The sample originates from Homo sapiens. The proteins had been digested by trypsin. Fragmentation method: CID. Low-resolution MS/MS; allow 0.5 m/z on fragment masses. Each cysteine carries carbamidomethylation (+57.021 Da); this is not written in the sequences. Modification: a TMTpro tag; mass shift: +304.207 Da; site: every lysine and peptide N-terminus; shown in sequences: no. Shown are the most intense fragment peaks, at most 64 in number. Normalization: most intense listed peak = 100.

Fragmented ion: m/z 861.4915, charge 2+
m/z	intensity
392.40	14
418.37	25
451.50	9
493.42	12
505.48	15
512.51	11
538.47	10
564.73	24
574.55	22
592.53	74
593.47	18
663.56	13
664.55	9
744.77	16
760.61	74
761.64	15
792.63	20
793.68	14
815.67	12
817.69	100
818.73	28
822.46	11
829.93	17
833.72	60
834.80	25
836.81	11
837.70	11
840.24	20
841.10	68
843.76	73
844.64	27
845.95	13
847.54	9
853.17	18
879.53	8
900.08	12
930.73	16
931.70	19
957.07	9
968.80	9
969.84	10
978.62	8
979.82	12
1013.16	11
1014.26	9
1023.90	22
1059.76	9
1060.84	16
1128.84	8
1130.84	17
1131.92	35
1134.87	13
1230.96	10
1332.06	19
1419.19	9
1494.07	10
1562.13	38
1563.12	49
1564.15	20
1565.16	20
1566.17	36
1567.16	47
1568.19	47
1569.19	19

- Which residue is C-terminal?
  Arginine [R].

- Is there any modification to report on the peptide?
  Modifications to report: none.

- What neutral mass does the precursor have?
  1720.968 Da, i.e. (m/z − 1.00728) × 2.

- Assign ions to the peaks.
  y6 = 744.77, y7 = 843.76, y8 = 930.73, y9 = 1059.76, y10 = 1130.84, b1 = 392.40, b2 = 493.42, b3 = 592.53, b4 = 663.56, b5 = 792.63, b6 = 879.53, b7 = 978.62, y4-NH3 = 512.51, b3-H2O = 574.55, b3 iso1 = 593.47, y7 iso1 = 844.64

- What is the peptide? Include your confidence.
  * STVAESVSQQILR	99%